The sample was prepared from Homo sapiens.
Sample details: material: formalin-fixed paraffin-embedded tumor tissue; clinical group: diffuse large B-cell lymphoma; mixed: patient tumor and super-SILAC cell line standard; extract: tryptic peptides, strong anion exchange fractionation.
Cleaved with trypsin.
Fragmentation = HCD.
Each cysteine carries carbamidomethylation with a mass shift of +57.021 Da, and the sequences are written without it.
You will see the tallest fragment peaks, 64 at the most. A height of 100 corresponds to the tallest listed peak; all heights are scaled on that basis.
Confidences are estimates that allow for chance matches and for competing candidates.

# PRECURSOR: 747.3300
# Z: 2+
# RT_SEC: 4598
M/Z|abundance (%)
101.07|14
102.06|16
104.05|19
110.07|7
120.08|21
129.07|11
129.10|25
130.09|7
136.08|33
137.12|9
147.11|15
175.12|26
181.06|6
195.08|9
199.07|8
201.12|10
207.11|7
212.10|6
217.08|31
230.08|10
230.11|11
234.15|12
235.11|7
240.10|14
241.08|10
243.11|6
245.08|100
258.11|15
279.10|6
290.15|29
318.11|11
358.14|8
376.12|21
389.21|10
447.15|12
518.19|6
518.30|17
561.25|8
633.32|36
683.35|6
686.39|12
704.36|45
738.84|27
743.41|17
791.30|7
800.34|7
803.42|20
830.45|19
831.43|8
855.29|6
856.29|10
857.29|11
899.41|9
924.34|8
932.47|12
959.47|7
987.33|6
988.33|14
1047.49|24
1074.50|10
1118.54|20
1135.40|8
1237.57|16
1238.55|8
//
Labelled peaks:
102.06	immonium E
104.05	immonium M
129.10	y(1)-H2O
130.09	y(1)-NH3
147.11	y(1)
201.12	int(LS)
217.08	a(2)
234.15	y(2)
245.08	b(2)
318.11	int(MAD)
358.14	int(AN(deam)GN)
376.12	b(3)
447.15	b(4)
518.30	y(5)
633.32	y(6)
704.36	y(7)
803.42	y(8)
932.47	y(9)
1047.49	y(10)
1118.54	y(11)
Best hit: DEMADEVAN(deam)GNLSK (98%)
Chemical formula: C59H96N16O27S; Calculated monoisotopic mass: 1492.6352 Da; Share of listed intensity explained: 48%; Protein match: Myosin-14 (MYH14, Q7Z406); Species: Homo sapiens; Precursor neutral mass: 1492.645 Da; Stretches of unproven order: D1-E2, G10-L12